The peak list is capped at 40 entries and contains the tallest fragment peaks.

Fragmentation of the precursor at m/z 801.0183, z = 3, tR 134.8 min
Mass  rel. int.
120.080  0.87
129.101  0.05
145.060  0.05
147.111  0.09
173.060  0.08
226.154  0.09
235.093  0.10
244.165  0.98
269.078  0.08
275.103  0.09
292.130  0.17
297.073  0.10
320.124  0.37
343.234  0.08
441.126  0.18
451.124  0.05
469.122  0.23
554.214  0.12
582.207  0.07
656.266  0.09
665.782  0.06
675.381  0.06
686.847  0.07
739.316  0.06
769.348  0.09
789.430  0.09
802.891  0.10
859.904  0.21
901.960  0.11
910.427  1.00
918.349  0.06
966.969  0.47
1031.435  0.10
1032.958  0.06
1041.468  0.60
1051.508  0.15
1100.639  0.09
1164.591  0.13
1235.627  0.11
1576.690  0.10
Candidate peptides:
1) N(deam)GFC(mmts)ITDGSSHALC(mmts)LNGQFVPK | 95%
Chemical formula: C102H157N27O32S4
Mass error: -1.7 ppm
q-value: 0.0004
Protein: Sushi domain-containing protein (HPBE_LOCUS13571, A0A183FY74)
Position in protein: 52-73
Protein's organism: Heligmosomoides polygyrus
Precursor neutral mass: 2400.033 Da
Order taken from the database: N1-F3, D7-S10, C14-L15, G17-F19
Ions assigned: y1 at 147.11, y2 at 244.17, y3 at 343.23, y6 at 675.38, y7 at 789.43, y9 at 1051.51, y10 at 1164.59, y11 at 1235.63, y12++ at 686.85, y16++ at 859.90, y17++ at 910.43, y18++ at 966.97, y19++ at 1041.47, b3 at 320.12, b4 at 469.12, b5 at 582.21, y1-H2O at 129.10, y2-H2O at 226.15, y19-NH3++ at 1032.96, a2 at 145.06, a3 at 292.13, a4 at 441.13, a5 at 554.21, int. FC(mmts)-CO at 269.08, int. FC(mmts) at 297.07, immonium F at 120.08

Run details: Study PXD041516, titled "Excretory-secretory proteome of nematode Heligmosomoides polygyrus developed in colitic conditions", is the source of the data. The analysed material came from Heligmosomoides polygyrus bakeri. L4 larvae collected 6 days post infection, cultured in vitro by sex; excretory-secretory proteins trypsin digested; LC-MS/MS on LTQ Orbitrap Elite (HCD); Mascot search against NCBInr Nematoda. Sample conditions: material: excretory-secretory products; time: L4 stage (6 days post infection). Proteolysis: trypsin. Spectra were acquired on LTQ Orbitrap Elite.